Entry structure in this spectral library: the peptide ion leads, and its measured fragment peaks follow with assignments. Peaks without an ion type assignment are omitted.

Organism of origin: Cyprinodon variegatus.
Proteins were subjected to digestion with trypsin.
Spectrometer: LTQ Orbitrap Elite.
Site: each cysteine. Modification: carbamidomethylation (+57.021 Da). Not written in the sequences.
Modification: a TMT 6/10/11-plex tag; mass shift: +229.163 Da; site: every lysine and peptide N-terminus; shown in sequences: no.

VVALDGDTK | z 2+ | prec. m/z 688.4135
230.17 1000 <tag ion>
301.24 364 <a1>
329.24 469 <b1>
376.28 135 <y1>
400.31 62 <a2>
428.31 282 <b2>
471.35 43 <a3>
477.32 295 <y2>
499.34 236 <b3>
584.43 24 <a4>
592.35 27 <y3>
612.43 60 <b4>
649.37 211 <y4>
727.45 158 <b5>
764.40 105 <y5>
877.48 72 <y6>
899.50 94 <b7>
948.52 111 <y7>
1000.55 16 <b8>
1047.59 110 <y8>
1375.82 75 <prec>
Est. probability: 99%